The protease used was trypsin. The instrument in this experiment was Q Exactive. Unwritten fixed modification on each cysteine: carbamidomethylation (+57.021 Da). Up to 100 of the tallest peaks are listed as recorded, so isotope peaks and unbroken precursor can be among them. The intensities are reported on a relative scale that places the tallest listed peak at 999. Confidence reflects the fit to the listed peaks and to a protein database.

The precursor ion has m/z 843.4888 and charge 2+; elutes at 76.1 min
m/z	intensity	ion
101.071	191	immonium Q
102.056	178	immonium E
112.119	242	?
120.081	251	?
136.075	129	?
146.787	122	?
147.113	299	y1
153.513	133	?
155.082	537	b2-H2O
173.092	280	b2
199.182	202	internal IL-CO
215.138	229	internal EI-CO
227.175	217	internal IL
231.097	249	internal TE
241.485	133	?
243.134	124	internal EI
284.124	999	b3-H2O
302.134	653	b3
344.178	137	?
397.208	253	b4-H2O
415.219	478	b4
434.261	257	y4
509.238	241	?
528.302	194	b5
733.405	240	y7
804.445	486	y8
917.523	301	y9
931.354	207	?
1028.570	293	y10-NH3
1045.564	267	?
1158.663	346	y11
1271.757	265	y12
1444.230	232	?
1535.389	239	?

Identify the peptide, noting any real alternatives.
ATEILLQIAGELSSIK (confidence 0.99)

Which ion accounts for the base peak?
Ion b3-H2O is the peak at m/z 284.124: the first 3 residues (ATE), charge 1+ after loss of water.